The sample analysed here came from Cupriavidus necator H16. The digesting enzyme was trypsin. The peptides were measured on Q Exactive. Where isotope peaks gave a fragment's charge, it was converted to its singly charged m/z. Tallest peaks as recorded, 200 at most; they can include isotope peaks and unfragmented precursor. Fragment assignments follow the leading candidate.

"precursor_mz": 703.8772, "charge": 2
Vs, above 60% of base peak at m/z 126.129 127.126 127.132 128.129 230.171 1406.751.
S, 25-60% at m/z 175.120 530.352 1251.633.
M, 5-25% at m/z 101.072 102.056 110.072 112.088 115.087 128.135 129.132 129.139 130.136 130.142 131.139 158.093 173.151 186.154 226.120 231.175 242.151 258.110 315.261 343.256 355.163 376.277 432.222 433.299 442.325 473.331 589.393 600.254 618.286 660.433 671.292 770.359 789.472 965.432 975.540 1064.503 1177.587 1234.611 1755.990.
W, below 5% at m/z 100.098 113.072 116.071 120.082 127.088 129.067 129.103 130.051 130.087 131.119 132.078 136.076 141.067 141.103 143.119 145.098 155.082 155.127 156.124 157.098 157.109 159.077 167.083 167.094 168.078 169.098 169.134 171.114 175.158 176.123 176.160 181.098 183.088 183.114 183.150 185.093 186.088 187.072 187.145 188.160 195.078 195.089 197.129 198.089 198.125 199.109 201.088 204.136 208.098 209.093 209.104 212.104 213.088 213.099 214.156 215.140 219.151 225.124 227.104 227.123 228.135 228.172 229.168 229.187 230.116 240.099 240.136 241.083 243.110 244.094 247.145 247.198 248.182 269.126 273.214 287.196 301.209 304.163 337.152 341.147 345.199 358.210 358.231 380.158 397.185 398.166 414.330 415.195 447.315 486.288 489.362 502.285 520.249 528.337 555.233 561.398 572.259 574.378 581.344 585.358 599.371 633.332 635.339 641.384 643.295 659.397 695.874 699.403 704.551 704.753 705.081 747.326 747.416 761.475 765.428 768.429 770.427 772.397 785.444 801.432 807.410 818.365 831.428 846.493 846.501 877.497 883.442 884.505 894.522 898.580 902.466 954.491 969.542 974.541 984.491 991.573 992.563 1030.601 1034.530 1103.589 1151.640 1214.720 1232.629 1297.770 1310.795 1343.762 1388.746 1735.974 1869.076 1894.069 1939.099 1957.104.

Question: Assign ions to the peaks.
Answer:
y1 175.120
y2 304.163
y3 432.222
y5 618.286
y6 747.326
y7 818.365
y8 965.432
y9 1064.503
b1 343.256
b2 442.325
b3 589.393
b4 660.433
b5 789.472
b6 846.493
b7 975.540
b8 1103.589
b9 1232.629
y1-H2O 157.109
y1-NH3 158.093
y3-NH3 415.195
a1 315.261
a2 414.330
a3 561.398
a5 761.475
p 1406.751
internal-AEG-H2O 240.099
internal-AEG 258.110
imm. Q 101.072
imm. E 102.056
imm. R-NH3 112.088
imm. F 120.082
tag ion 230.171
reporter 126.129
reporter 127.126
reporter 127.132
reporter 128.129
reporter 128.135
reporter 129.132
reporter 129.139
reporter 130.136
reporter 130.142
reporter 131.139
y1 M+1 176.123
tag ion M+1 231.175

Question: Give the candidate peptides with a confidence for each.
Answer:
* (+229.16)-IVFAEGEQER - 99%